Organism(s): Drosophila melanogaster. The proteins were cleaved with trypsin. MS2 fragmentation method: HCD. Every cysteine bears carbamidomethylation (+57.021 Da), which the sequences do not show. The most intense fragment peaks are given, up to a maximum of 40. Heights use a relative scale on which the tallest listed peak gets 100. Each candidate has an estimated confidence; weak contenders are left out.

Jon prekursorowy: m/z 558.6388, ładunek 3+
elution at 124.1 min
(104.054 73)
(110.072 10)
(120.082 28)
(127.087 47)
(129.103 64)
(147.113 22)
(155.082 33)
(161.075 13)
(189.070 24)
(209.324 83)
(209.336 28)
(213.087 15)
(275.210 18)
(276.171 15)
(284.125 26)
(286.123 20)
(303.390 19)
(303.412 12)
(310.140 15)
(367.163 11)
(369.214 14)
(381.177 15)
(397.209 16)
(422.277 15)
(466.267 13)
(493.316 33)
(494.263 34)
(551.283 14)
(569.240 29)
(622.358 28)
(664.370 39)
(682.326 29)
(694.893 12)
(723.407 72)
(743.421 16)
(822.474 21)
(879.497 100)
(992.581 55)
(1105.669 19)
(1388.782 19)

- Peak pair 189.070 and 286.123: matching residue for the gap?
  A difference of 97.053 is observed; it matches proline (P), residue mass 97.053.

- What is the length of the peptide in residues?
  Residue count: 16.

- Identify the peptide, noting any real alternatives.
  * MGPPDAILGVTEAFKK (99%)

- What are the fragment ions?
  m/z 147.11: y1
m/z 275.21: y2
m/z 422.28: y3
m/z 493.32: y4
m/z 622.36: y5
m/z 723.41: y6
m/z 822.47: y7
m/z 879.50: y8
m/z 992.58: y9
m/z 1105.67: y10
m/z 1388.78: y13
m/z 694.89: y13++
m/z 743.42: y14++
m/z 189.07: b2
m/z 286.12: b3
m/z 569.24: b6
m/z 682.33: b7
m/z 129.10: y1-H2O
m/z 161.08: a2
m/z 127.09: internal GP-CO
m/z 155.08: internal GP
m/z 213.09: internal PD
m/z 276.17: internal FK
m/z 284.13: internal PDA
m/z 310.14: internal PPD
m/z 367.16: internal GPPD
m/z 381.18: internal PPDA
m/z 397.21: internal PDAI
m/z 494.26: internal PPDAI
m/z 104.05: immonium M
m/z 120.08: immonium F

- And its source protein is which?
  Aspartate aminotransferase (Got2-RA, H5V866), residues 40 to 55; it is shared, with other genes numbering 1.

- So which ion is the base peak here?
  Ion: y8. m/z: 879.497. Corresponds to the last 8 residues (GVTEAFKK), charge 1+.

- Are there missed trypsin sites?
  The missed-cleavage count is 1, with no cut after K15.